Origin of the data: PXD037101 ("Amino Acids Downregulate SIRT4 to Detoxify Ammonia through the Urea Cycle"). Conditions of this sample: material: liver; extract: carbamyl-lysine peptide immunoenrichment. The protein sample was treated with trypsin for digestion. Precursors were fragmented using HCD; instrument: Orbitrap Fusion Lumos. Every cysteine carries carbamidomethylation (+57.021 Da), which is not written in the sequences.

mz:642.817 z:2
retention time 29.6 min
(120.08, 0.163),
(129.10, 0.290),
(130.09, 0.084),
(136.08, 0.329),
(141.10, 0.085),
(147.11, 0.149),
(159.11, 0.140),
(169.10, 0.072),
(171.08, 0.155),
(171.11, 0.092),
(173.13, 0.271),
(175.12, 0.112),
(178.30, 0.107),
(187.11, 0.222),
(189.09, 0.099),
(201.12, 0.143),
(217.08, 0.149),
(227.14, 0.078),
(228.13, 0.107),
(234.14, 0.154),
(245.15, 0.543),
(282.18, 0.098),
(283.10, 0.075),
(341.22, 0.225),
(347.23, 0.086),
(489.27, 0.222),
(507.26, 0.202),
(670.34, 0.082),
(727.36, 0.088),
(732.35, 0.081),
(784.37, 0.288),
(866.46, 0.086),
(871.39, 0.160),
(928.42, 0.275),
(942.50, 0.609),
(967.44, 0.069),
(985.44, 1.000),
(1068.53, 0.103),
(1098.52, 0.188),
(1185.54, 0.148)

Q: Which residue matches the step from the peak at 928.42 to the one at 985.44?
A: The interval measures 57.02 and matches glycine (G), residue mass 57.02.

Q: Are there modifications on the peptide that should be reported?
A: No modification to report.

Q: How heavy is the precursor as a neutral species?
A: Multiplying (m/z − 1.00728) by 2 gives a neutral mass of 1283.619 Da.

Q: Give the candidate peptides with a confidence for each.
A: VSLGGSGGYCISK
Confidence: near certain
Lower-ranked matches: none

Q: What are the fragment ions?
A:
- y1, 147.11
- y2, 234.14
- y3, 347.23
- y4, 507.26
- y7, 784.37
- y8, 871.39
- y9, 928.42
- y10, 985.44
- y11, 1098.52
- y12, 1185.54
- b2, 187.11
- y1-H2O, 129.10
- y1-NH3, 130.09
- y10-H2O, 967.44
- b2-H2O, 169.10
- b3-H2O, 282.18
- a2, 159.11
- internal LG, 171.11
- internal SL-CO, 173.13
- internal SL, 201.12
- internal LGG, 228.13
- immonium Y, 136.08

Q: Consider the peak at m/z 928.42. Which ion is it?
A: For m/z 928.42, the assignment is y9: the last 9 residues (GSGGYCISK), charge 1+.

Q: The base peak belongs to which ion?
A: Assignment for m/z 985.44: y10, i.e. the last 10 residues (GGSGGYCISK), charge 1+.